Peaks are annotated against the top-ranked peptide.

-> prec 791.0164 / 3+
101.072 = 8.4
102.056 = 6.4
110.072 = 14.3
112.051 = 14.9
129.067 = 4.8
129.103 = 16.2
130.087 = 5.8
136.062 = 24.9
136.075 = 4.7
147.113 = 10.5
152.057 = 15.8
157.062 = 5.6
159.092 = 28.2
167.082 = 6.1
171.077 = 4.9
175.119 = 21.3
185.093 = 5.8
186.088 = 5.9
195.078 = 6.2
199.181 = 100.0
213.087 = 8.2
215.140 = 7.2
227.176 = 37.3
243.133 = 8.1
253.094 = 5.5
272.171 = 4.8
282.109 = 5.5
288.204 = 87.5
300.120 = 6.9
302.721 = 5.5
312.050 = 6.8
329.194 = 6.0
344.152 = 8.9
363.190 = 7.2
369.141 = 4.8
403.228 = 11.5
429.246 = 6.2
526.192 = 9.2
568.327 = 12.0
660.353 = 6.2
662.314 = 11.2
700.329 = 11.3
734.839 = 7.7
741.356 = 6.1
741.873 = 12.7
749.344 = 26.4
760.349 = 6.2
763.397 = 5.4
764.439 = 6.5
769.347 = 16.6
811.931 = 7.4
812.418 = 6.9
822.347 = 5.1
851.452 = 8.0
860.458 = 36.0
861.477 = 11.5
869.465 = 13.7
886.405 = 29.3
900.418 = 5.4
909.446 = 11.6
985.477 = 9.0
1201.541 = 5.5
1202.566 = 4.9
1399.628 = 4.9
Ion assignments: 175.119 y1 +R, 288.204 y2 +L, 403.228 y3 +D, 662.314 y6 +SGD, 749.344 y7 +S, 886.405 y8 +H, 985.477 y9 +V, 1201.541 y11 +SE, 1399.628 y13 +PT, 700.329 y13^2+, 227.176 b2 +LI, 734.839 y14-H3PO4^2+, 199.181 a2, 215.140 internal IE-CO, 243.133 internal IE, 344.152 internal DDL, 102.056 imm. E, 110.072 imm. H
Best match: LIETSSSSS(ph)PTSEVHSSGDDLR
Match confidence: 80%
Other contenders: other [20%]
Measured neutral mass: 2370.027 Da

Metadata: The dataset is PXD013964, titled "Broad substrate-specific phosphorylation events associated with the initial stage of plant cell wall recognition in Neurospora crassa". In terms of species, the sample is from Neurospora crassa. The sample: strain: FGSC 2489; genotype: wild type; medium: Vogel's salts, pre-grown on 2% sucrose; treatment: D-galacturonic acid + L-rhamnose; dose: 1 mM each; time: 2 minute; extract: IMAC phosphopeptide enrichment. Instrument used: Q Exactive.